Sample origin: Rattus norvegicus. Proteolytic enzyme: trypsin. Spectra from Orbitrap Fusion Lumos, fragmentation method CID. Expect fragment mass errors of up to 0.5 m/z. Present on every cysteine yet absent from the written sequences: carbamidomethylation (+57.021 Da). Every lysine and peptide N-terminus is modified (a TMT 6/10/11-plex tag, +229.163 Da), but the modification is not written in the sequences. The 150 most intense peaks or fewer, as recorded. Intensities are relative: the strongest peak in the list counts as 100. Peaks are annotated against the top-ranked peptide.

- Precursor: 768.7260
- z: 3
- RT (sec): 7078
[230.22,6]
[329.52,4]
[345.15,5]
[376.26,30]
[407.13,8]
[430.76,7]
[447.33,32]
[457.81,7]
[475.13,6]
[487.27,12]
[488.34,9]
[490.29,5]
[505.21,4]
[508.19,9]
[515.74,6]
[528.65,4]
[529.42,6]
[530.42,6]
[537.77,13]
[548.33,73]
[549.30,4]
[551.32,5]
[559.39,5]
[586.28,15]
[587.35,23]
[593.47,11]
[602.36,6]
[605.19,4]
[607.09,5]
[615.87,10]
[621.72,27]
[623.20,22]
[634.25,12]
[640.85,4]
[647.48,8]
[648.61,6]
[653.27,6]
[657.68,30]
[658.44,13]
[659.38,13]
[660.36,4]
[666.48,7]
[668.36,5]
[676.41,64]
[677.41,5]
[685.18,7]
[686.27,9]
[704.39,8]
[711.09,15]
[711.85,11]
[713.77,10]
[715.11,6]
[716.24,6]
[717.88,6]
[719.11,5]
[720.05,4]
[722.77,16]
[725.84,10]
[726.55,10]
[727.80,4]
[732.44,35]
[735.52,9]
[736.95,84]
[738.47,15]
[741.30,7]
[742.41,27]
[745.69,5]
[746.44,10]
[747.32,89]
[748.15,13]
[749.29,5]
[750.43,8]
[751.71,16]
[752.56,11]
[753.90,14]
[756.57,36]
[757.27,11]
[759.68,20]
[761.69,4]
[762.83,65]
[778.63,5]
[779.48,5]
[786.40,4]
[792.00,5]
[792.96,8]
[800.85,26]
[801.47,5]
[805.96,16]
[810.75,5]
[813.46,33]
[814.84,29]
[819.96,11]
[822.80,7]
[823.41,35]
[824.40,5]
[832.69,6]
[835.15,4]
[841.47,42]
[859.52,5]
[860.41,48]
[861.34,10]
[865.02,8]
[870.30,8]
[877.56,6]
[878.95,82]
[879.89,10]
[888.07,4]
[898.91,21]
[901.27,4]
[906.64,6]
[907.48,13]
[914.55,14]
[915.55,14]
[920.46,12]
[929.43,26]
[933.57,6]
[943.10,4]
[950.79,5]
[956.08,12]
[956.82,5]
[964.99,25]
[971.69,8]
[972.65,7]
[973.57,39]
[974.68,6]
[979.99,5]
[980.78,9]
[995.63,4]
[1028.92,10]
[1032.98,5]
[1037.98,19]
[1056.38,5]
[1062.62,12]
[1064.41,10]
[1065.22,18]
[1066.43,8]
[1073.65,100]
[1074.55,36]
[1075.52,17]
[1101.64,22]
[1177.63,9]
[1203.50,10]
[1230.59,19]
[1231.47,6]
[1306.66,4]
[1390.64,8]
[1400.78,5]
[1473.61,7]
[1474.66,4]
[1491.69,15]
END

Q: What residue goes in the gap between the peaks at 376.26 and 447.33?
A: The observed gap, 71.07, agrees with the residue mass of alanine (A), 71.04.

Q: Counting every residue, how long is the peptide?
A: Residues: 15.

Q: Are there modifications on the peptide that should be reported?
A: No, none to report.

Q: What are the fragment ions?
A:
y1	376.26
y2	447.33
y3	548.33
y4	676.41
y5	813.46
y6	914.55
y7++	537.77
y8	1203.50
y8++	602.36
y9++	666.48
y10++	722.77
y11++	779.48
y14++	980.78
b1	345.15
b2	505.21
b3	634.25
b4	747.32
b5	860.41
b6	973.57
b7	1101.64
b7++	551.32
b8	1230.59
b8++	615.87
b9	1390.64
b10	1491.69
b10++	746.44
b11++	814.84
b12++	878.95
b13++	929.43
b14++	964.99
y4-NH3	659.38
y8-H2O++	593.47
b11-H2O++	805.96
b13-H2O++	920.46
b14-H2O++	956.08
b2-H2O or b6++	487.27
prec-H2O+++	762.83
y3 M+1	549.30
y4-NH3 M+1	660.36
y4 M+1	677.41
b4 M+1	748.15
b5 M+1	861.34
b6 M+1	974.68
b8 M+1	1231.47

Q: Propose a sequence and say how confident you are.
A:
1. DCELLLQECTHQTAK 99%

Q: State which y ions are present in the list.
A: y1, y2, y3, y4, y5, y6, y7, y8, y9, y10, y11 and y14.